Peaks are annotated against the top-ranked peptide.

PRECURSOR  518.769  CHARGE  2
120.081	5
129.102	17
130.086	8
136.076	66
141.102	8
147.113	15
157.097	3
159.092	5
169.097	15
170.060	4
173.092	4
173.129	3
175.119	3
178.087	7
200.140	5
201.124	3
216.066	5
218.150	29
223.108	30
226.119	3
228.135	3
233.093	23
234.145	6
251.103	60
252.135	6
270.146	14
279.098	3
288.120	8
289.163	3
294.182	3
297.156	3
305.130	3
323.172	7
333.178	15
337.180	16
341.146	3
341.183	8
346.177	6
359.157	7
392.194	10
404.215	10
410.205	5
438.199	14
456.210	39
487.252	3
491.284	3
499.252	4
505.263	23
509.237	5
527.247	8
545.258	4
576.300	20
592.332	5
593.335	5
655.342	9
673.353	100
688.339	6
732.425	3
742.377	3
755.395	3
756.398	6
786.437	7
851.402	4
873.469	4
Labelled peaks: 129.102 = y_1-18, 130.086 = y_1-17, 136.076 = imm Y, 141.102 = int(PA-28), 147.113 = y_1, 169.097 = int(PA), 173.092 = int(AT), 200.140 = y_2-18, 201.124 = y_2-17, 218.150 = y_2, 223.108 = a_2, 233.093 = b_2-18, 251.103 = b_2, 252.135 = int(PAT-18), 270.146 = int(PAT), 288.120 = int(TAD), 333.178 = y_3, 337.180 = y_7^2, 341.183 = int(PATA), 346.177 = b_3-18, 359.157 = int(ATAD), 404.215 = y_4, 456.210 = int(PATAD), 487.252 = y_5-18, 505.263 = y_5, 527.247 = int(PATADA), 576.300 = y_6, 655.342 = y_7-18, 673.353 = y_7, 786.437 = y_8, 873.469 = y_9
Proposed peptide: YSIPATADAK (confidence 99%)
Mods: none; Theoretical neutral mass: 1035.5237 Da; Explained intensity: 80%; Backbone bonds with an ion: 9 of 9; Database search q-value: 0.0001; Taxon: Fusobacterium nucleatum; Precursor neutral mass: 1035.523 Da

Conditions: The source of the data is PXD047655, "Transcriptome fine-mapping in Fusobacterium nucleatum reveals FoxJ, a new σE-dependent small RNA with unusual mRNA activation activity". The biological source of the sample is Fusobacterium nucleatum subsp. nucleatum ATCC 23726. Recorded for this sample: strain: ATCC 23726; material: cells; genome: NZ_CP028109.1. The proteins were cleaved with trypsin. The mass spectrometer used was Orbitrap Fusion, with HCD as the fragmentation method.